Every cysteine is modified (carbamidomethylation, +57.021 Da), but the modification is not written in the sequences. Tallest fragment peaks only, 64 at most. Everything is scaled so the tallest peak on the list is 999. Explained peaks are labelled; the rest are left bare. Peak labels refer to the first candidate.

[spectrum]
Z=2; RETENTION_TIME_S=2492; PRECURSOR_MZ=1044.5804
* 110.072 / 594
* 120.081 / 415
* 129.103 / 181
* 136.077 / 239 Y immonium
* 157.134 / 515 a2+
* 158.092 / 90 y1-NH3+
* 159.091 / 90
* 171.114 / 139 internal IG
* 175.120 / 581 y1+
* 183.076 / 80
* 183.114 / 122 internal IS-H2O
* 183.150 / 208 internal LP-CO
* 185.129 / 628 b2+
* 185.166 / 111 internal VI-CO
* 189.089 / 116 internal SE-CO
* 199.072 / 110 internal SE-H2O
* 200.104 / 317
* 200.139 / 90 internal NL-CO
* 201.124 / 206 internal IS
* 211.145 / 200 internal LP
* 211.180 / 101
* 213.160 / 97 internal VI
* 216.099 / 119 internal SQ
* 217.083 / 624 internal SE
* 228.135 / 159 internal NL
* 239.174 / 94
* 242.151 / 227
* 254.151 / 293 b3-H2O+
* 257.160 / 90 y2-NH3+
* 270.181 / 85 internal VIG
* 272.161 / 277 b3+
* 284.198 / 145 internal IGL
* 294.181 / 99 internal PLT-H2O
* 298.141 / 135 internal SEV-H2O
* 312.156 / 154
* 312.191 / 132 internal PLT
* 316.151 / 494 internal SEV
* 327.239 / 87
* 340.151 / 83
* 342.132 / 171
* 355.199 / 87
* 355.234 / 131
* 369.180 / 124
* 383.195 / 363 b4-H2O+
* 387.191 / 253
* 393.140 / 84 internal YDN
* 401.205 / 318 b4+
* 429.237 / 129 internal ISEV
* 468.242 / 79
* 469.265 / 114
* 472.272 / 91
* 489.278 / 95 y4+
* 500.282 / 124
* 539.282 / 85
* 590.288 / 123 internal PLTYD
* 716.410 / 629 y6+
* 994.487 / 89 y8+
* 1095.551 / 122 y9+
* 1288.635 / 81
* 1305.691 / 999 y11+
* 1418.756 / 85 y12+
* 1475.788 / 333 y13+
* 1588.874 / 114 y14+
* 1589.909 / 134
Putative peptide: AISEVIGLPLTYDNLSQVR, 99%
Modifications: none
Chemical formula: C93H154N24O30
Monoisotopic mass: 2087.1263 Da
Error: +9.6 ppm
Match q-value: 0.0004
Residues the ladder does not order: A1-I2, P9-L10, Y12-D13, N14-L15, S16-V18

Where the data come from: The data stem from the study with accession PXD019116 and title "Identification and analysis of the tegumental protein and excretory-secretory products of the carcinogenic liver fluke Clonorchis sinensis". The study's record names Rattus norvegicus and Clonorchis sinensis. Experimental condition: time: adult stage. Digested with trypsin. MS/MS acquired on LTQ Orbitrap Elite.